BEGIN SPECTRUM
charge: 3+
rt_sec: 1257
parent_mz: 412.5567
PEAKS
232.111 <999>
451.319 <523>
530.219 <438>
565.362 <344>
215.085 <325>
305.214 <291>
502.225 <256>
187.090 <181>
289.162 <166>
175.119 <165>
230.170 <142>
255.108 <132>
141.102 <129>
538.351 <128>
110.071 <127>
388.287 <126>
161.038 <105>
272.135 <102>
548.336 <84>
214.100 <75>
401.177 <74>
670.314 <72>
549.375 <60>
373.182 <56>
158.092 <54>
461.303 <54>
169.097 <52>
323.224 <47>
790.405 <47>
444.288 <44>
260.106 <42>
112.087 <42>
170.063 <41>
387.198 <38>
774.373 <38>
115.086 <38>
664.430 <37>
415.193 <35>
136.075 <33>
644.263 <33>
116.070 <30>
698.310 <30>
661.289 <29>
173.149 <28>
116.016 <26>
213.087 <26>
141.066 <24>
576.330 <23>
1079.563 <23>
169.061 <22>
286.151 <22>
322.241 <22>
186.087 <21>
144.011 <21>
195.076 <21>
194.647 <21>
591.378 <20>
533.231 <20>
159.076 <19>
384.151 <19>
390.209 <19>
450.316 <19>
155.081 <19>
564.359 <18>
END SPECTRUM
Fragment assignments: 451.32: y1 +K[+304.2071]; 538.35: y2 +S; 272.14: b2 +DR; 401.18: b3 +E; 530.22: b4 +E; 698.31: b6 +PA; 591.38: y3-H2O; 255.11: b2-NH3; 384.15: b3-NH3; 373.18: a3; 502.23: a4; 670.31: a6; 415.19: int(REE); 112.09: imm(R-NH3); 305.21: intact tag
Call: DREEPASK[+304.2071] - confident
Elemental formula: C45[13C]7H87N13[15N]2O19 | Bond coverage: 5 of 7 | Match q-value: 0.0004 | Protein: Lupus La protein homolog (Ssb, P32067) | Species: Mus musculus | Precursor neutral mass: 1234.648 Da | Order not shown by the fragments: D1-R2, P5-A6

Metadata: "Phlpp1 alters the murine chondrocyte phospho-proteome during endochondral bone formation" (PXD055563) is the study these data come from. Species: Mus musculus. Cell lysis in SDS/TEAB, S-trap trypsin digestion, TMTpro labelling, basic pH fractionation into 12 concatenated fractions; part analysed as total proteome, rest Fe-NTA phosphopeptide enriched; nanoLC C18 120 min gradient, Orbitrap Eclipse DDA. Sample details: material: chondrocytes; extract: total protein (unenriched); fraction: 05. Protease used: trypsin.